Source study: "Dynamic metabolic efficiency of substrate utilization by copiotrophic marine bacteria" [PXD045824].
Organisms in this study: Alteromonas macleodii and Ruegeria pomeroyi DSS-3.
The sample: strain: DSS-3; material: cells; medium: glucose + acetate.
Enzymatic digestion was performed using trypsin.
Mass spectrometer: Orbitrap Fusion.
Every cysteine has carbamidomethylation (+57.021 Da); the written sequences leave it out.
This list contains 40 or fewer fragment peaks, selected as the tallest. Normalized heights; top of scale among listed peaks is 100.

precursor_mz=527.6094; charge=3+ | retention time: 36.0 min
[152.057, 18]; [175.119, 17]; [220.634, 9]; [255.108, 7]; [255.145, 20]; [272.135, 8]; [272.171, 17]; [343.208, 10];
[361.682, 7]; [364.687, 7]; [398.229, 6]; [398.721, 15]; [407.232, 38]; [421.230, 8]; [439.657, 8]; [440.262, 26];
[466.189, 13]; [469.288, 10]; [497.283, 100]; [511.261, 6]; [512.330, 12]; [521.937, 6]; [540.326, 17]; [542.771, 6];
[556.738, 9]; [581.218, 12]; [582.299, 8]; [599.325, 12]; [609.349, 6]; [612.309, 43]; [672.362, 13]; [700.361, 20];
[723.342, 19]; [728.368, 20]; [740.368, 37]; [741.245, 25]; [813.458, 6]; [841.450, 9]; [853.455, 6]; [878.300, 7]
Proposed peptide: DRKAQELQDGPAPR (0.99)
Modified residues: none
Formula: C65H109N23O23
Calculated monoisotopic mass: 1579.8067 Da
Error: -0.2 ppm
Cleavages seen: 10 of 13
Source protein: Small ribosomal subunit protein uS3 (rpsC, Q5LW56)
Residues: 216-229
Species: Ruegeria pomeroyi
Measured neutral mass: 1579.806 Da
Order not fixed by the main ion series: D1-R2, K3-Q5
Identified fragments:
- 175.119: y1
- 220.634: y4²⁺
- 255.108: b2-NH3
- 255.145: y2-NH3
- 272.135: b2
- 272.171: y2
- 343.208: y3
- 361.682: y7-H2O²⁺
- 364.687: b6²⁺
- 421.230: b7²⁺
- 440.262: y4
- 497.283: y5
- 521.937: p-NH3³⁺
- 542.771: b9²⁺
- 582.299: b5-NH3
- 599.325: b5
- 612.309: y6
- 723.342: y7-NH3
- 728.368: b6
- 740.368: y7
- 813.458: a7
- 841.450: b7
- 853.455: y8